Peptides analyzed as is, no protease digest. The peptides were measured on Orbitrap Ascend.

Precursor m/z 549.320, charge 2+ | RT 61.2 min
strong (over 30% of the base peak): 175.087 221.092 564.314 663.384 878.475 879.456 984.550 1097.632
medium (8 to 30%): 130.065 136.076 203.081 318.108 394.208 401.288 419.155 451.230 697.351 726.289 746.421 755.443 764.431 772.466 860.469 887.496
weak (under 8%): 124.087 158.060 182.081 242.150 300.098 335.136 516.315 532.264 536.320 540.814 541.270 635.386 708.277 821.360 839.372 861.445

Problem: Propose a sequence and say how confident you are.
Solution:
  LPDQKDLRL | confident, 99%

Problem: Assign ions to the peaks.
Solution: 1097.632 [precursor], 984.550 [y8], 564.314 [b5-H2O], 887.496 [y7], 401.288 [y3], 697.351 [b6], 755.443 [y6-NH3], 772.466 [y6], 516.315 [y4]

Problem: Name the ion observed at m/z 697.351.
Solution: m/z 697.351 is b6: the first 6 residues (LPDQKD), charge 1+.

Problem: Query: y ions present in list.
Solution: y3, y4, y6, y7 and y8.

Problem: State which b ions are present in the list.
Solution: b6.